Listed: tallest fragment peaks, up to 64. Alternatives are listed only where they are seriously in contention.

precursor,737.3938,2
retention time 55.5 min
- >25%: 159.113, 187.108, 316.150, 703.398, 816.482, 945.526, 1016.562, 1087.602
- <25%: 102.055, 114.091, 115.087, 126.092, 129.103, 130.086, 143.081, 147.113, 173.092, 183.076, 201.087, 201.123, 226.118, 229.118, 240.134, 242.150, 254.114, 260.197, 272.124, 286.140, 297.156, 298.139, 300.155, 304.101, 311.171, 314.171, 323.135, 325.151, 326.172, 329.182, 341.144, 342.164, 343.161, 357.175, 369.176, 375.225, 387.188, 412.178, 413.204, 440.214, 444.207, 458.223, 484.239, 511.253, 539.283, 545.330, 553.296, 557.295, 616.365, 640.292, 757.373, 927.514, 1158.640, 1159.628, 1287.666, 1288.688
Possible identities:
1. SVEAAAELSAK(ac)DLK (prob. 99%)
Mods: acetylation on K11
Monoisotopic mass: 1472.7722 Da
Error: +0.5 ppm
Matched intensity: 87%
Bond coverage: 12 of 13
Protein match: Parathymosin (PTMS, P20962)
Residues: 5-18
Taxon: Homo sapiens
Precursor neutral mass: 1472.773 Da
Marked peaks:
a(2) 159.113
b(2) 187.108
y(6) 703.398
y(9) 1016.562
y(7) 816.482
b(3) 316.150
y(8) 945.526
y(10) 1087.602
y(5) 616.365
b(4) 387.188
y(4) 545.330
EA internal 201.087
b(5)-H2O 440.214
y(3) 375.225
EAA internal 272.124
y(11) 1158.640
y(2) 260.197
SAK(ac)D internal 444.207
b(4)-H2O 369.176
immonium K(ac)-NH3 126.092
y(1) 147.113
K(ac)D internal 286.140
b(5) 458.223
AK(ac)D internal 357.175
b(3)-H2O 298.139
b(6)-H2O 511.253
SAK(ac) internal 329.182
y(8)-H2O 927.514
EAA-H2O internal 254.114
EA-CO internal 173.092
EAAA internal 343.161
AA internal 143.081
VE internal 229.118
LS internal 201.123
SAK(ac)-H2O internal 311.171
immonium E 102.055
EA-H2O internal 183.076
VEA internal 300.155
AEL internal 314.171
y(1)-H2O 129.103
y(1)-NH3 130.086
b(7)-H2O 640.292
AK(ac) internal 242.150
AA-CO internal 115.087

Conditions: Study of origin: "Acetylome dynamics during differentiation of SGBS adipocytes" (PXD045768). This one is from Homo sapiens. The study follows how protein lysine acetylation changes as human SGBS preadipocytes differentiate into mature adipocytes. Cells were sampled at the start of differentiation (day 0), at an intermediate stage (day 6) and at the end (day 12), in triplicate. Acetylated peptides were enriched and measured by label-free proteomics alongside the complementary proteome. Conditions of this sample: strain: SGBS; material: differentiating adipocytes (cells); treatment: adipogenic differentiation; extract: acetyl-lysine immunoaffinity enriched peptides. Protease for the digest: trypsin. Acquired on Q Exactive HF.